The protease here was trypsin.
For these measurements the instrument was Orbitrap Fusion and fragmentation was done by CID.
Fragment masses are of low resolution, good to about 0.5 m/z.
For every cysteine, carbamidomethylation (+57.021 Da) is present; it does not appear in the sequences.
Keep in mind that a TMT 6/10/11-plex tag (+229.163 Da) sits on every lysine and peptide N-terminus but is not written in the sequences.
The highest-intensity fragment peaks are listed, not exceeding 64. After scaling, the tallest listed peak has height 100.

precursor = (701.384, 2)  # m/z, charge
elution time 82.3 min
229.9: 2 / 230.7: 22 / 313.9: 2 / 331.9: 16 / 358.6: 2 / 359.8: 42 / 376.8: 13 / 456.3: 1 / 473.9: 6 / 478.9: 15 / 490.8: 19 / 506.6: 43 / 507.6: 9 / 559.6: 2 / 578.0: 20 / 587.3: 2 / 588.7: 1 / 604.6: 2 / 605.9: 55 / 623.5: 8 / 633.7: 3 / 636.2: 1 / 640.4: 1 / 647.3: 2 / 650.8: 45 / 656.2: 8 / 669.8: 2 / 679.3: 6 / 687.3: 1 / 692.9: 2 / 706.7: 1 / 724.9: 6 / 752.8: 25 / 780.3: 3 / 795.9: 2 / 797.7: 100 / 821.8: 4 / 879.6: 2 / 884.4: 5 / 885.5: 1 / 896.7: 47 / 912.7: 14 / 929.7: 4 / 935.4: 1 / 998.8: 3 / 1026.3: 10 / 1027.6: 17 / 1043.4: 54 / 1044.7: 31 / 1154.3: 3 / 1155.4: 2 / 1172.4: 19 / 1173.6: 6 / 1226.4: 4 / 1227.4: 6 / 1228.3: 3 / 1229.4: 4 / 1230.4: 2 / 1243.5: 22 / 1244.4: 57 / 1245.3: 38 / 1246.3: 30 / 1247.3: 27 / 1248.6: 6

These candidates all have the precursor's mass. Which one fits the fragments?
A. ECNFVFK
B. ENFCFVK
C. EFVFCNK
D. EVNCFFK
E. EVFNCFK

Best fit: C
The counts of b and y ions that match are 6 for A, 5 for B, 10 for C, 4 for D and 5 for E.

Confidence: 0.99
Annotated peaks: 376.8 = y1; 490.8 = y2; 506.6 = b2; 507.6 = b2 M+1; 633.7 = y3-NH3; 650.8 = y3; 724.9 = a4; 752.8 = b4; 797.7 = y4; 896.7 = y5; 912.7 = b5; 998.8 = a6